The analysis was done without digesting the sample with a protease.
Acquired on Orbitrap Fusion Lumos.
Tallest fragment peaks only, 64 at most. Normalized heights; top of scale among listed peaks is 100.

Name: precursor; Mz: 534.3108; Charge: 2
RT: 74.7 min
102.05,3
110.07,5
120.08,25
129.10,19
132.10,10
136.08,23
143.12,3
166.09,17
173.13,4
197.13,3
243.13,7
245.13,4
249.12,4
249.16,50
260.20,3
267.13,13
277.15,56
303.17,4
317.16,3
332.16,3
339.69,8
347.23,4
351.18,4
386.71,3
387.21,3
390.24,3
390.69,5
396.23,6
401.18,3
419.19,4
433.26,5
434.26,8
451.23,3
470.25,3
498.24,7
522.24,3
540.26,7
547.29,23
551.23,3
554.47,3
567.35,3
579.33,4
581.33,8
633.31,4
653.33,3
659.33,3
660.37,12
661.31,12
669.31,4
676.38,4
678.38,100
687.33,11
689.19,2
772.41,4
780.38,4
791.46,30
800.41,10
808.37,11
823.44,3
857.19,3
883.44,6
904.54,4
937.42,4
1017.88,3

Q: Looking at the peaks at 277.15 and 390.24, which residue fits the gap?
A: Measured gap 113.09 versus residue mass 113.08: a match to leucine or isoleucine (L/I).

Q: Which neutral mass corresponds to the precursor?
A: 1066.607 Da, the result of (m/z minus 1.00728) times 2.

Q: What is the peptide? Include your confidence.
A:
#1 YLLPFSKSI - 0.99

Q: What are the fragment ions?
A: F immonium (120.08); y1 (132.10); Y immonium (136.08); int PF (245.13); a2 (249.16); b2 (277.15); int SKS (303.17); int PFS (332.16); y6^2 (339.69); y3 (347.23); b3 (390.24); y7^2 (396.23); y4 (434.26); int PFSKS (547.29); y5 (581.33); y6-H2O (660.37); y6 (678.38); y7 (791.46); y8 (904.54)

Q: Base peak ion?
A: The ion observed at m/z 678.38 is y6. It represents the last 6 residues (PFSKSI), charge 1+.